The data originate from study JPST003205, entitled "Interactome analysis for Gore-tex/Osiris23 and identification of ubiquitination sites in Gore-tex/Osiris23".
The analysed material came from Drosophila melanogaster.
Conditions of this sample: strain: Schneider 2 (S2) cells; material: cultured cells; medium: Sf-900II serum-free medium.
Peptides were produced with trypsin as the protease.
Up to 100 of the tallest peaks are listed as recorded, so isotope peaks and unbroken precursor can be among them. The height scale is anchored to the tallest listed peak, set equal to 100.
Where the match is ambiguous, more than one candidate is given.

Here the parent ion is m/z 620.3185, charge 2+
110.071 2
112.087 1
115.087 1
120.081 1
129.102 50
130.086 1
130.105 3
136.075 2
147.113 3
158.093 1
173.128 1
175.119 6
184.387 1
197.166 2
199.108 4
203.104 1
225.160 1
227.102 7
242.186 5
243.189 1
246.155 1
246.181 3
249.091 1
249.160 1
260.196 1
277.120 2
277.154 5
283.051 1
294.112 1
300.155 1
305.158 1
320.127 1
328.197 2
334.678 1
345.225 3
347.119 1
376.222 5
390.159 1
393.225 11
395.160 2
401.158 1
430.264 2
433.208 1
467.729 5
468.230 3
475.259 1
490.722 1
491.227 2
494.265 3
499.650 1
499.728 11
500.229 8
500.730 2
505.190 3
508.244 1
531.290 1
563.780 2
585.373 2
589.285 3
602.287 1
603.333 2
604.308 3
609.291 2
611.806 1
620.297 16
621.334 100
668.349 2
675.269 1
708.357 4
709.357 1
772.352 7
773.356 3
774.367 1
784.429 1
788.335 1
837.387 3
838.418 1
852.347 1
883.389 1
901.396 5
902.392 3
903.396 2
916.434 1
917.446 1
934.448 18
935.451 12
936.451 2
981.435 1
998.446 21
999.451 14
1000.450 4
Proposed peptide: LKPEYDSM(+15.99)LK, 99%
PTMs: oxidation on M8; Formula: C55H90N12O18S; Explained intensity: 49%; Bonds covered: 8 of 9; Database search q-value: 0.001; Stretches of unproven order: S7-M8
Peak assignments: y1-H2O = 129.102; y8 = 998.446; y8-CH4SO = 934.448; y8 iso1 = 999.451; y8-CH4SO iso1 = 935.451; y8(2+) = 499.728; y8(2+) iso1 = 500.229; y6 = 772.352; b2 = 242.186; y8-CH4SO(2+) = 467.729; y7 = 901.396; y8 iso2 = 1000.450; y6-CH4SO = 708.357; y1 = 147.113; y7 iso1 = 902.392; int PEYD = 505.190; y1-H2O iso1 = 130.105; y4 = 494.265; y6 iso1 = 773.356; y8-CH4SO(2+) iso1 = 468.230; y8-CH4SO iso2 = 936.451; y5 = 609.291; imm(Y) = 136.075; y9(2+) = 563.780; y4-CH4SO = 430.264; y8(2+) iso2 = 500.730; y7 iso2 = 903.396; y1-NH3 = 130.086; b2-NH3 = 225.160; b8-CH4SO iso1 = 917.446; b8-CH4SO = 916.434; y7-H2O = 883.389; y6-CH4SO iso1 = 709.357; y2 = 260.196; precursor-NH3(2+) = 611.806; b2 iso1 = 243.189; b8(2+) = 490.722